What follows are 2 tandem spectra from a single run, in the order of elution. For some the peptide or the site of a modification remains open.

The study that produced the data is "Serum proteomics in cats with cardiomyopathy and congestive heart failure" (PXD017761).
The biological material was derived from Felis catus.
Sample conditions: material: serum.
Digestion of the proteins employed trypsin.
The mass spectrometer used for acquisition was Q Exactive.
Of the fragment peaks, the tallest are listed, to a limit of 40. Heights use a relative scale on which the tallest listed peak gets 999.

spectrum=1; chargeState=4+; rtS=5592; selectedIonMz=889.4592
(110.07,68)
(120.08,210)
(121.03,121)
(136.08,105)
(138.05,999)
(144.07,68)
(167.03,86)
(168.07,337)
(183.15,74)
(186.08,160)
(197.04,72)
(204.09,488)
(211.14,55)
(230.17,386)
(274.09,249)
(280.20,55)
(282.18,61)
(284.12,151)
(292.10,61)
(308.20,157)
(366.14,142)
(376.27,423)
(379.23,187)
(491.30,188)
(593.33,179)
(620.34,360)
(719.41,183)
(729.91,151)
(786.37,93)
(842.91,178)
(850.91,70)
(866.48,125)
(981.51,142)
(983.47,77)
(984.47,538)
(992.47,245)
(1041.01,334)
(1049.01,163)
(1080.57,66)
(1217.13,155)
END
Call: (tmt)-SHC(cam)ISEVERDELP(ox)ADLPPLAVDFVEDK(tmt) - very low; (tmt)-SHC(cam)ISEVERDELPADLPP(ox)LAVDFVEDK(tmt) - very low; (tmt)-SHC(cam)ISEVERDELPADLP(ox)PLAVDFVEDK(tmt) - very low
Same sequence; the site is what is uncertain.
Observed mass: 3553.808 Da
Marked peaks, assuming the first: y1 = 376.27, y2 = 491.30, y3 = 620.34, y4 = 719.41, y5 = 866.48, y6 = 981.51, y7 = 1080.57, y11^2+ = 729.91, b11^2+ = 786.37, b12^2+ = 842.91, b15^2+ = 992.47, b16^2+ = 1049.01, b15-18^2+ = 983.47, int PLA = 282.18, int LPP = 308.20, int PPLA = 379.23, int PPLAVD = 593.33, immonium H = 110.07, immonium F = 120.08, tag ion = 230.17

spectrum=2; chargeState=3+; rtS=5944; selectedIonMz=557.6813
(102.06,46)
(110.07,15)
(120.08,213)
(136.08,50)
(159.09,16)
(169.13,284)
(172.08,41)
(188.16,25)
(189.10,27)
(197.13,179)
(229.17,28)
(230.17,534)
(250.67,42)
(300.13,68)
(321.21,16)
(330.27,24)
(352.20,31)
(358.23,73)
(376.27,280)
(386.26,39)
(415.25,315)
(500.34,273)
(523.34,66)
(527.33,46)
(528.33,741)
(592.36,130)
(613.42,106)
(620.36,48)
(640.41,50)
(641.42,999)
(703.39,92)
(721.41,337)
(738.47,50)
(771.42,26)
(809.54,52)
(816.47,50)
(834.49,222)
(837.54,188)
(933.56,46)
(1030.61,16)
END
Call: (tmt)-QGLLPVLES(-h2o)FK(tmt) - high
Cleavages seen: 10 of 10
Observed mass: 1670.022 Da
Marked peaks: y1 = 376.27, y2 = 523.34, y3 = 592.36, y4 = 721.41, y5 = 834.49, y6 = 933.56, y7 = 1030.61, b1 = 358.23, b2 = 415.25, b3 = 528.33, b4 = 641.42, b5 = 738.47, b6 = 837.54, y4-18 = 703.39, y4-18^2+ = 352.20, y5-18 = 816.47, a3 = 500.34, a4 = 613.42, a6 = 809.54, int PV-28 = 169.13, int PV = 197.13, immonium E = 102.06, immonium F = 120.08, tag ion = 230.17